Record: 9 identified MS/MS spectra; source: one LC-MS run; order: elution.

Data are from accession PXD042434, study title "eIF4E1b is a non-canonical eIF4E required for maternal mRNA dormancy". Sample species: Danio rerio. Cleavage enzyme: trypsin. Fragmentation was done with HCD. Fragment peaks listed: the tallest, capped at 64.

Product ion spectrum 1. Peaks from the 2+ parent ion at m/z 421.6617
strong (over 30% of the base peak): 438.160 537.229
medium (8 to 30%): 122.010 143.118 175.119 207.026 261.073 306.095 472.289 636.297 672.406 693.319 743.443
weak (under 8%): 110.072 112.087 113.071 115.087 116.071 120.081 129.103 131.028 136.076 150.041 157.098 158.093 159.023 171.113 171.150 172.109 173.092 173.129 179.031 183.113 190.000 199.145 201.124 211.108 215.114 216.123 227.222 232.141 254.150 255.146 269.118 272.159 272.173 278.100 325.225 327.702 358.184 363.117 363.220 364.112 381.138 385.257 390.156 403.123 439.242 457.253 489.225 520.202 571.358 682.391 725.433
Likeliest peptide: C[+45.9877]GVVGC[+45.9877]GR (confidence 90%)
Observed mass: 841.309 Da
What each peak is:
mz,ion
112.09,imm. R-NH3
122.01,a1
129.10,internal-GV-CO
157.10,internal-GV
158.09,y1-NH3
171.15,internal-VV-CO
175.12,y1
179.03,a2
199.15,internal-VV
207.03,b2
215.11,y2-NH3
232.14,y2
269.12,y5 2+
278.10,a3
306.10,b3
363.12,internal-VGC[+45.9877]G
364.11,y3-NH3
381.14,y3
438.16,y4
520.20,y5-NH3
537.23,y5
636.30,y6
693.32,y7

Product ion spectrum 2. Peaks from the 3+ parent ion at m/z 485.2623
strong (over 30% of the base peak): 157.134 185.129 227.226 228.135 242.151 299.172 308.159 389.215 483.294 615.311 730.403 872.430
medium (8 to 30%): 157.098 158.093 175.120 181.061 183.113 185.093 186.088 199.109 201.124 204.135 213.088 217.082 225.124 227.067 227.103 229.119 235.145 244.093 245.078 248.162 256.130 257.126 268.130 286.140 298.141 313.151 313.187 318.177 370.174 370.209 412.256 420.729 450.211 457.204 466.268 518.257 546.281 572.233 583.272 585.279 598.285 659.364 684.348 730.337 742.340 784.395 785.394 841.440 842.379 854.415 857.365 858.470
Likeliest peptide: AIINAIQDPEANGK (confidence 99%)
Mass error: +5.4 ppm
Matched intensity: 37%
Backbone bonds with an ion: 9 of 13
Observed mass: 1452.765 Da
What each peak is:
mz,ion
157.13,a2
185.13,b2
204.14,y2
298.14,internal-PEA
299.17,internal-INA
308.16,y6 2+
313.19,internal-AIQ
318.18,y3
389.22,y4
412.26,b4
466.27,b5-NH3
483.29,b5
518.26,y5
598.29,y6-NH3
615.31,y6
730.34,y7

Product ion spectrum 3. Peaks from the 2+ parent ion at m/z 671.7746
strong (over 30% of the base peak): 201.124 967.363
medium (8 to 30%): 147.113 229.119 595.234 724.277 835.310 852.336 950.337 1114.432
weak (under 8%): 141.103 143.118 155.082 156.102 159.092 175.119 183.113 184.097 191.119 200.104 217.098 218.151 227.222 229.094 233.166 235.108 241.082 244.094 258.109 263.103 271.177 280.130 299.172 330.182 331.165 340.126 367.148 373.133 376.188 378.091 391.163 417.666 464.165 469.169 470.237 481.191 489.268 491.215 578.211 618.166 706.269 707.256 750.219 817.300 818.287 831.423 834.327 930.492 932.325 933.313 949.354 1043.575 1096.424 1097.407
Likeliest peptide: DLFDQENNC[+45.9877]AK (confidence 90%)
Observed mass: 1341.535 Da
What each peak is:
mz,ion
147.11,y1
201.12,a2
218.15,y2
229.09,internal-NN
229.12,b2
235.11,internal-FD-CO
244.09,internal-DQ
258.11,internal-QE
263.10,internal-FD
367.15,y3
373.13,internal-DQE
376.19,b3
378.09,internal-NNC[+45.9877]
391.16,internal-FDQ
417.67,y7-H2O 2+
464.17,y4-NH3
481.19,y4
491.22,b4
578.21,y5-NH3
595.23,y5
706.27,y6-H2O
707.26,y6-NH3
724.28,y6
834.33,y7-H2O
835.31,y7-NH3
852.34,y7
949.35,y8-H2O
950.34,y8-NH3
967.36,y8
1096.42,y9-H2O
1097.41,y9-NH3
1114.43,y9

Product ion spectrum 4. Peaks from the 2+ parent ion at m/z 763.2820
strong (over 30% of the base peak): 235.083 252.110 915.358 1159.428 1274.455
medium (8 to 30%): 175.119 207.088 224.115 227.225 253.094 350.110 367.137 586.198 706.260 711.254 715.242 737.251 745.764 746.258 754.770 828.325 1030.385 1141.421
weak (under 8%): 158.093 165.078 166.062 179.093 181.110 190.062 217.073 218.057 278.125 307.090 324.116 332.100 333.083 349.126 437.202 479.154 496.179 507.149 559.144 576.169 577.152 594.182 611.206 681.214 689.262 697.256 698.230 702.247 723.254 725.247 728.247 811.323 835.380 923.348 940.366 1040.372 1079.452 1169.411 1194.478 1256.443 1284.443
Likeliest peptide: NHDEDSLEC[+45.9877]LC[+45.9877]R (confidence 90%)
Observed mass: 1524.549 Da
What each peak is:
mz,ion
158.09,y1-NH3
175.12,y1
224.12,a2
235.08,b2-NH3
252.11,b2
253.09,internal-HD
307.09,y2-NH3
324.12,y2
349.13,b3-H2O
350.11,b3-NH3
367.14,b3
437.20,y3
479.15,b4-NH3
496.18,b4
586.20,y4
594.18,b5-NH3
611.21,b5
681.21,b6-NH3
697.26,y11-H2O 2+
706.26,y11 2+
715.24,y5
754.77,precursor-NH3 2+
811.32,b7
828.33,y6
915.36,y7
923.35,b8-NH3
940.37,b8
1030.39,y8
1141.42,y9-H2O
1159.43,y9
1256.44,y10-H2O
1274.46,y10

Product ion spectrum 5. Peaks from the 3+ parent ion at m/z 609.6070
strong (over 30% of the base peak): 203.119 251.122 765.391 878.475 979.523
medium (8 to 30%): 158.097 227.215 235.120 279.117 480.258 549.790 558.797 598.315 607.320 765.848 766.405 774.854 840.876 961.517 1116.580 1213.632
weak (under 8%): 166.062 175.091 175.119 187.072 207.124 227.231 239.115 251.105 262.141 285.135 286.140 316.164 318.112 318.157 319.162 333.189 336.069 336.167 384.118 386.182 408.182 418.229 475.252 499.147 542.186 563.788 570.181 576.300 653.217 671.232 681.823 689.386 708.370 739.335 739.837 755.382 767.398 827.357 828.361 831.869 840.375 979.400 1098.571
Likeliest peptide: FMADC[+45.9877]PHTIGVEFGTR (confidence 90%)
Observed mass: 1825.799 Da
What each peak is:
mz,ion
175.12,y1
187.07,internal-AD
207.12,internal-PH-CO
235.12,internal-PH
239.12,internal-HT
251.12,a2
279.12,b2
286.14,internal-GVE
316.16,y3-NH3
318.11,internal-MAD
318.16,internal-PHT-H2O
333.19,y3
336.07,internal-ADC[+45.9877]
336.17,internal-PHT
384.12,internal-C[+45.9877]PH
480.26,y4
499.15,internal-DC[+45.9877]PH
549.79,y10-H2O 2+
558.80,y10 2+
598.32,y11-H2O 2+
607.32,y11 2+
681.82,y12 2+
708.37,y6
739.34,y13 2+
739.84,y13 2+ iso1
765.39,y7
765.85,y14-H2O 2+
774.85,y14 2+
840.38,y15 2+
840.88,y15 2+ iso1
878.48,y8
961.52,y9-H2O
979.52,y9
1098.57,y10-H2O
1116.58,y10
1213.63,y11

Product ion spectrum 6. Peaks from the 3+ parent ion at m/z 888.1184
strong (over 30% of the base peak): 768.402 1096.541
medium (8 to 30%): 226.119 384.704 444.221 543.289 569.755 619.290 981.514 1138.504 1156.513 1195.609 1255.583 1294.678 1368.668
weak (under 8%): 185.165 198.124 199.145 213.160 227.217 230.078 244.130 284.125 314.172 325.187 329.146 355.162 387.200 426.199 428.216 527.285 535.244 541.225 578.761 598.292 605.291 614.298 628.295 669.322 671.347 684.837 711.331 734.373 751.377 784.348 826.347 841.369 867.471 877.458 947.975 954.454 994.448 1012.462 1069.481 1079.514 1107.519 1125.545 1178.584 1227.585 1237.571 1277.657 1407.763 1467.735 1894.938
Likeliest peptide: DKPQEADGIDSVIVVDNVPQVGPDR (confidence 99%)
Mass error: +3.3 ppm
Matched intensity: 92%
Backbone bonds with an ion: 18 of 24
Observed mass: 2661.333 Da
What each peak is:
mz,ion
185.17,internal-VI-CO
199.15,internal-VV
213.16,internal-VI
226.12,b2-H2O
230.08,internal-DN
244.13,b2
314.17,internal-VVD
325.19,internal-VPQ
329.15,internal-QEA
355.16,internal-PQE
384.70,y7 2+
387.20,y3
426.20,internal-PQEA
428.22,internal-VVDN
444.22,y4
535.24,b10 2+
541.23,internal-PQEAD
543.29,y5
569.76,b11-H2O 2+
578.76,b11 2+
619.29,b12-H2O 2+
628.30,b12 2+
669.32,b6
671.35,y6
684.84,b13 2+
734.37,b14 2+
751.38,y7-NH3
768.40,y7
784.35,b7
841.37,b8
867.47,y8
947.98,b18 2+
954.45,b9
981.51,y9
1069.48,b10
1079.51,y10-NH3
1096.54,y10
1138.50,b11-H2O
1156.51,b11
1178.58,y11-NH3
1195.61,y11
1227.59,a12
1237.57,b12-H2O
1255.58,b12
1277.66,y12-NH3
1294.68,y12
1368.67,b13
1407.76,y13
1467.74,b14
1894.94,b18

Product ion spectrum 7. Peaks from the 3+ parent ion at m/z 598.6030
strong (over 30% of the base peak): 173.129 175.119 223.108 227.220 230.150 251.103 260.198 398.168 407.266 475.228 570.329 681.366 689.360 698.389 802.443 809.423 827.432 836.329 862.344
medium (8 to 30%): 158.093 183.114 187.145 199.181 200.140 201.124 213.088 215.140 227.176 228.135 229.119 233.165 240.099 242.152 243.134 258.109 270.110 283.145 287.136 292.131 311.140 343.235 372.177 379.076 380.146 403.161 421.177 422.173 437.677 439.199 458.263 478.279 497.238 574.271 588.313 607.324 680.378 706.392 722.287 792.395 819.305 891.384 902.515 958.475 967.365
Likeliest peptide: TKIDC[+45.9877]DNMEQYFIK (confidence 90%)
Observed mass: 1792.787 Da
What each peak is:
mz,ion
230.15,b2
260.20,y2
343.24,b3
379.08,internal-C[+45.9877]DN
407.27,y3
439.20,internal-QYF
458.26,b4
570.33,y4
681.37,y5-NH3
698.39,y5
722.29,b6
809.42,y6-H2O
819.31,b7-NH3
827.43,y6
836.33,b7
958.48,y7
967.37,b8

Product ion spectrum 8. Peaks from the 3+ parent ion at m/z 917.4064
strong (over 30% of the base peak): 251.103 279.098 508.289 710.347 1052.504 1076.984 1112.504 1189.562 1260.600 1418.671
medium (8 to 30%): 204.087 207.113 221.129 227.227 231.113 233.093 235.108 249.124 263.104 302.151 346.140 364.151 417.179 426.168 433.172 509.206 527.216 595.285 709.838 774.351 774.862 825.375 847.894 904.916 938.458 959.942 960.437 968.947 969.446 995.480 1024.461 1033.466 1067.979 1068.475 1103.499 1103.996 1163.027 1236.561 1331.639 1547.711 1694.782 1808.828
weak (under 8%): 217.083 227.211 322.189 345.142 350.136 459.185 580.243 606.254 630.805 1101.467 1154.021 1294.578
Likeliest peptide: YDFTASEQNFESAAHGGLDSDSVFR (confidence 99%)
Mass error: +3.0 ppm
Matched intensity: 89%
Backbone bonds with an ion: 20 of 24
Observed mass: 2749.197 Da
What each peak is:
mz,ion
217.08,internal-SE
221.13,internal-FT-CO
231.11,internal-FT-H2O
235.11,internal-DF-CO
249.12,internal-FT
251.10,a2
263.10,internal-DF
279.10,b2
322.19,y2
345.14,internal-SEQ
346.14,internal-DFT-H2O
364.15,internal-DFT
426.17,b3
459.19,internal-SEQN
508.29,y4
509.21,b4-H2O
527.22,b4
580.24,b5-H2O
595.29,y11 2+
630.81,y12 2+
709.84,y14 2+
710.35,y6
825.38,y7
847.89,y16 2+
904.92,y17 2+
938.46,y8
959.94,y18-H2O 2+
960.44,y18-NH3 2+
968.95,y18 2+
969.45,y18 2+ iso1
995.48,y9
1024.46,y19-H2O 2+
1033.47,y19 2+
1052.50,y10
1067.98,y20-H2O 2+
1068.48,y20-NH3 2+
1076.98,y20 2+
1103.50,y21-H2O 2+
1104.00,y21-NH3 2+
1112.50,y21 2+
1154.02,y22-H2O 2+
1163.03,y22 2+
1189.56,y11
1236.56,y23 2+
1260.60,y12
1331.64,y13
1418.67,y14
1547.71,y15
1694.78,y16
1808.83,y17

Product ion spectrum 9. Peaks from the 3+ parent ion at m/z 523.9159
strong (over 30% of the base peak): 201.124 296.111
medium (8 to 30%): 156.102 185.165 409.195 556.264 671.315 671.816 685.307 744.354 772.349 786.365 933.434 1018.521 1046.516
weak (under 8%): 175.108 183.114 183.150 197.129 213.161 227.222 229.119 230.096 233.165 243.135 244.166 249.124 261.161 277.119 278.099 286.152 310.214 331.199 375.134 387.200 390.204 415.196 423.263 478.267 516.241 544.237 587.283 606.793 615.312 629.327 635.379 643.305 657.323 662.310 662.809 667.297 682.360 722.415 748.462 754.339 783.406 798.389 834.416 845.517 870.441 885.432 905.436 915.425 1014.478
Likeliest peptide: DIEREEIEFIC[+45.9877]K (confidence 90%)
Observed mass: 1568.726 Da
What each peak is:
mz,ion
201.12,a2
229.12,b2
233.17,internal-FI-CO
243.14,internal-IE
249.12,b4-NH3 2+
261.16,internal-FI
277.12,internal-EF
278.10,y2-H2O
286.15,internal-ER
296.11,y2
390.20,internal-IEF
409.20,y3
415.20,internal-ERE
544.24,internal-EREE
556.26,y4
606.79,y9 2+
615.31,a5
643.31,b5
662.31,y10-H2O 2+
662.81,y10-H2O 2+ iso1
667.30,y5-H2O
671.32,y10 2+
671.82,y10 2+ iso1
685.31,y5
744.35,a6
754.34,b6-H2O
772.35,b6
798.39,y6
885.43,b7
1014.48,b8